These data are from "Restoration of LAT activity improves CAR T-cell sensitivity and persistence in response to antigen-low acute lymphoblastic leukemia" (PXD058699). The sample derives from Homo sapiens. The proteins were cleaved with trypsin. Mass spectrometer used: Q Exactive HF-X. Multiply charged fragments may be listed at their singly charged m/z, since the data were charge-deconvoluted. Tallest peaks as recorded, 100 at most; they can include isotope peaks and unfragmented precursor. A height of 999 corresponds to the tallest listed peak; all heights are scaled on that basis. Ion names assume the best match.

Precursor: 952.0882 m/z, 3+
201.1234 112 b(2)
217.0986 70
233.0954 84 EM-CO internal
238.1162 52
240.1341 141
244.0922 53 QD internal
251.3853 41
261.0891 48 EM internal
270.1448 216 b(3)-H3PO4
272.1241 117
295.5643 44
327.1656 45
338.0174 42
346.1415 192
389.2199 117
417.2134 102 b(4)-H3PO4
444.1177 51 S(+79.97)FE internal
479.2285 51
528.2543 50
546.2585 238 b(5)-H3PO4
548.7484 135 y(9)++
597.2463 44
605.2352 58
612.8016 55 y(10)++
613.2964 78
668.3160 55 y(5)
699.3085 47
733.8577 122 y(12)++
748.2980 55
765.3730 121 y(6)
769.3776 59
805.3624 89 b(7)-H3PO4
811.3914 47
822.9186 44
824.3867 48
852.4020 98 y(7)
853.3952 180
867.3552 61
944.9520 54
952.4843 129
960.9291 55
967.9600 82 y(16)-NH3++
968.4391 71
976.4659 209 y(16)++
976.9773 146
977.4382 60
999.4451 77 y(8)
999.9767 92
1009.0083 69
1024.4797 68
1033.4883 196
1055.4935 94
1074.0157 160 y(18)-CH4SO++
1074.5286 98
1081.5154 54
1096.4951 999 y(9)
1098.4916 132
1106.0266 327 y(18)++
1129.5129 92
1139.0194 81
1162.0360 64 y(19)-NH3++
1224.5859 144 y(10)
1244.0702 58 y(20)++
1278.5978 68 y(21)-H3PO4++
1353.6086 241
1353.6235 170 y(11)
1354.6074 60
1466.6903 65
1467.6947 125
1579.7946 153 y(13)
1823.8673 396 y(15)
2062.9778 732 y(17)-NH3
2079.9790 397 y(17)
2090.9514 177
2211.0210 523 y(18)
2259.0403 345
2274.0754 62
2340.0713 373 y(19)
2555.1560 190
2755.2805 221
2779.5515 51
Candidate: SLS(+79.97)FEMQQDELIEKPM(+15.99)SPMQYAR
Confidence: very likely, 95%
Modifications: phosphorylation on S3 and oxidation on M16
Molecular formula: C119H189N30O43PS3
Bonds covered: 16 of 22
From protein: Influenza virus NS1A-binding protein (IVNS1ABP, Q9Y6Y0)
Protein positions: 336-358
Measured neutral mass: 2853.243 Da
Stretches of unproven order: S1-L2, D9-E10, M19-R23